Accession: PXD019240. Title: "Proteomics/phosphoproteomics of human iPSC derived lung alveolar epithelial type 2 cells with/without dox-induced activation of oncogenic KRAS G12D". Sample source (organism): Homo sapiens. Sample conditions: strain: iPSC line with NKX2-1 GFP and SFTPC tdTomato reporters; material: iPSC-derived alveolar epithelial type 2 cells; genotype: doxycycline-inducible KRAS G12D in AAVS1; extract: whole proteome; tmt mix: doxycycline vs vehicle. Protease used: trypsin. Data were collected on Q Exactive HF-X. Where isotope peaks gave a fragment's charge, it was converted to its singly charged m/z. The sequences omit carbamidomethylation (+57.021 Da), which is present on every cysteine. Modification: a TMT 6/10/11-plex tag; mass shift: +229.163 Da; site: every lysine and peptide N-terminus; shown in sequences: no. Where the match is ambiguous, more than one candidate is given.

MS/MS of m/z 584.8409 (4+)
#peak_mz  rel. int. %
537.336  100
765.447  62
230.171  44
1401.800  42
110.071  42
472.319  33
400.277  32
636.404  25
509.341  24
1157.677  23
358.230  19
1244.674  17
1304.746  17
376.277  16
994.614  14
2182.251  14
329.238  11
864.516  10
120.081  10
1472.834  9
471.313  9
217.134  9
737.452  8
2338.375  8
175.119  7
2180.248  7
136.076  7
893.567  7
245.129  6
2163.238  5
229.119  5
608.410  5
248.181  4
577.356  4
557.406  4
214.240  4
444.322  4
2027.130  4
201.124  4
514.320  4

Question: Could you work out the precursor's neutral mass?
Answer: 2335.334 Da; that is (m/z − 1.00728) times 4.

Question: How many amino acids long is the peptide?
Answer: Residue count: 14.

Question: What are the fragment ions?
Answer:
| m/z | ion |
|---|---|
| 110.071 | Imm-H |
| 120.081 | Imm-F |
| 136.076 | Imm-Y |
| 201.124 | int(VE-CO) |
| 217.134 | int(PF-CO) |
| 229.119 | int(VE) |
| 230.171 | intact tag |
| 245.129 | int(PF) |
| 329.238 | b1 |
| 376.277 | y1 |
| 400.277 | b2 |
| 509.341 | a3 |
| 537.336 | b3 |
| 608.410 | a4 |
| 636.404 | b4 |
| 737.452 | a5 |
| 765.447 | b5 |
| 864.516 | b6 |
| 893.567 | y3 |
| 994.614 | y4 |
| 1157.677 | y5 |
| 1304.746 | y6 |
| 1401.800 | y7 |
| 1472.834 | y8 |

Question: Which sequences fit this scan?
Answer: VAHVEVAPFYTCKK - confident